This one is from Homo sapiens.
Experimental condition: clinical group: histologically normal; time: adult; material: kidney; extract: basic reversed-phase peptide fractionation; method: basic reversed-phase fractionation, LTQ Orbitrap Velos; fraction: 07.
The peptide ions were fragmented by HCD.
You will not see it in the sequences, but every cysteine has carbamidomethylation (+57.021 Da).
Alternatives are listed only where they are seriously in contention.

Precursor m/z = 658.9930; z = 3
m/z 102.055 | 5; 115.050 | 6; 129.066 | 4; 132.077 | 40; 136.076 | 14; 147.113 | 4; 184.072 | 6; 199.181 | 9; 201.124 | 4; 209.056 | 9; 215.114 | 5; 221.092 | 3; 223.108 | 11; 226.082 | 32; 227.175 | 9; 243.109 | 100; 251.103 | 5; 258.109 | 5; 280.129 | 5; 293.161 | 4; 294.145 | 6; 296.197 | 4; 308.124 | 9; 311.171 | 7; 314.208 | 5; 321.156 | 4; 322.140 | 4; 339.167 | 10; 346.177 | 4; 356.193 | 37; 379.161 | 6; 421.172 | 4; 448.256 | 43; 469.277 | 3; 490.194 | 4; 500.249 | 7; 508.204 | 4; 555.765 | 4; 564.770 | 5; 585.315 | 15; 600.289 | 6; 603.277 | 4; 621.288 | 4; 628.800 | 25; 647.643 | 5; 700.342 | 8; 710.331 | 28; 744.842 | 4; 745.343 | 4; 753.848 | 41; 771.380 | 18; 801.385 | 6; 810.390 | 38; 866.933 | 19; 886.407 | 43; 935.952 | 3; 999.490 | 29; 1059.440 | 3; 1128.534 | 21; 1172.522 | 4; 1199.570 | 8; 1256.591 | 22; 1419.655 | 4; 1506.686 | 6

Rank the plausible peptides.
NQILSYGAELDADHPGFK (confidence 99%)

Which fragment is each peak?
m/z 243.109: b2
m/z 448.256: y4
m/z 886.407: y8
m/z 753.848: y14++
m/z 810.390: y15++
m/z 356.193: b3
m/z 226.082: b2-NH3
m/z 999.490: y9
m/z 710.331: y13++
m/z 628.800: y12++
m/z 1256.591: y12
m/z 1128.534: y10
m/z 866.933: y16++
m/z 771.380: y7
m/z 585.315: y5
m/z 136.076: Y immonium
m/z 223.108: internal SY-CO
m/z 339.167: b3-NH3
m/z 199.181: internal IL-CO
m/z 308.124: internal SYG
m/z 227.175: internal IL
m/z 1199.570: y11
m/z 700.342: y6
m/z 500.249: y9++
m/z 600.289: y11++
m/z 379.161: internal SYGA
m/z 1506.686: y14
m/z 801.385: y15-H2O++
m/z 251.103: internal SY
m/z 102.055: E immonium
m/z 314.208: internal ILS
m/z 258.109: internal GAE
m/z 215.114: a2
m/z 564.770: y10++
m/z 293.161: y5++
m/z 147.113: y1
m/z 745.343: y14-H2O++ isotope
m/z 744.842: y14-H2O++
m/z 296.197: internal ILS-H2O
m/z 201.124: internal LS
m/z 1419.655: y13
m/z 555.765: y10-H2O++
m/z 129.066: internal GA
m/z 421.172: internal YGAE
m/z 469.277: b4
m/z 221.092: internal YG

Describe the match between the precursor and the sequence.
The m/z calculates to 658.9900, so the error is +4.5 ppm.